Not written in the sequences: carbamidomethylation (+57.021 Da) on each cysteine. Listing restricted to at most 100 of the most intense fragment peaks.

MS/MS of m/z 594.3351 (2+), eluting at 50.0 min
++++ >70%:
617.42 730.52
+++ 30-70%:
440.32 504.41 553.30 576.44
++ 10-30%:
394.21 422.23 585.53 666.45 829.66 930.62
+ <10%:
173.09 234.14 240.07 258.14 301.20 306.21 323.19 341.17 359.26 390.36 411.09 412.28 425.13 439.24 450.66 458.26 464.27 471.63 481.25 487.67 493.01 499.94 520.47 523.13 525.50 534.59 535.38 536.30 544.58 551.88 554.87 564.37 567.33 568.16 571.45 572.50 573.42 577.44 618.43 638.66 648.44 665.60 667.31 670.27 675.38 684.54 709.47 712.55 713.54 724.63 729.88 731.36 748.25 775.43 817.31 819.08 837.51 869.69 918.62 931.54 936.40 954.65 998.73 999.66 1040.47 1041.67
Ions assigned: {"y2+": 234.14, "y4+": 390.36, "y5+": 504.41, "y6+": 617.42, "y7+": 730.52, "y8+": 829.66, "y9+": 930.62, "b2+": 258.14, "b4+": 458.26, "b5+": 571.45, "b6+": 684.54, "y7-NH3+": 713.54, "b2-H2O+": 240.07, "b3-H2O+": 341.17, "b4-H2O+": 440.32, "b5-H2O+": 553.30, "b6-H2O+": 666.45, "b8-H2O+": 837.51, "p-H2O++": 585.53, "y6+ isotope": 618.43, "b6-H2O+ isotope": 667.31, "y7+ isotope": 731.36, "y9+ isotope": 931.54}
Top hit: EQTVIINGVSK (prob. 99%)
Precursor error: -0.1 ppm; Protein match: Aspartate aminotransferase (aspB, P53001); Position in protein: 227-237

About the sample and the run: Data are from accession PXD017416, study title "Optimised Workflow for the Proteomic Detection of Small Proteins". The specimen is from Bacillus subtilis subsp. subtilis str. 168. Conditions of this sample: strain: 168 trp+; material: cells; extract: Lys-C digest; method: LTQ Orbitrap Elite, CID. Fragmentation: CID. Fragment masses are of low resolution, good to about 0.5 m/z.